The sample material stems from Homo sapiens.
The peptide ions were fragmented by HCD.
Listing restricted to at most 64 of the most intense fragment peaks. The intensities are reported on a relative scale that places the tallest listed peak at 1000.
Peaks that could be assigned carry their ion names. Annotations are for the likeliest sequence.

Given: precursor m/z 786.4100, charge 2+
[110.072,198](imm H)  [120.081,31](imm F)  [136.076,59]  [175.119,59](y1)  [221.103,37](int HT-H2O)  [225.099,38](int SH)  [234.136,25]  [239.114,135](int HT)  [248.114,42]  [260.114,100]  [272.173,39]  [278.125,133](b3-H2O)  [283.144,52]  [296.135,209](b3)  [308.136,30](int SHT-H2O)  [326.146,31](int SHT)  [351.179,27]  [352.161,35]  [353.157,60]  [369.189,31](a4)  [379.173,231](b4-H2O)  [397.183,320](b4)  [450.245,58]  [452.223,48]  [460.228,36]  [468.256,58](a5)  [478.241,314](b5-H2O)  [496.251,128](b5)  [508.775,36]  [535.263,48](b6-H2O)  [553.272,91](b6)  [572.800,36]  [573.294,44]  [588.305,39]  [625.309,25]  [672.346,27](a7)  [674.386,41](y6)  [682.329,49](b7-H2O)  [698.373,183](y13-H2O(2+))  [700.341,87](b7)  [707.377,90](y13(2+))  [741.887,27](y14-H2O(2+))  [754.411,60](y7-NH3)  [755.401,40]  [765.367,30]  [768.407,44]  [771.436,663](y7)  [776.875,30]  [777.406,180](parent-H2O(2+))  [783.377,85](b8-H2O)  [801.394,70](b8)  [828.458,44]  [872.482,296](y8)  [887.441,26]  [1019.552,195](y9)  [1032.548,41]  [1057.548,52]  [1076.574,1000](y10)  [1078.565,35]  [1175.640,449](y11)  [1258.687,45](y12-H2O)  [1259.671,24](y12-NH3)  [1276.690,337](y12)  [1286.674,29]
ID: ASHTVGFTPPTSLTR
Probability: 0.99
Modified residues: none
Chemical formula: C69H110N20O22
Share of listed intensity explained: 84%
Cleavages seen: 9 of 14
Source protein: Coiled-coil domain-containing protein 6 (CCDC6, Q16204)
Location: 373-387
Taxon: Homo sapiens
Neutral mass: 1570.805 Da
Stretches of unproven order: A1-S2, P10-T14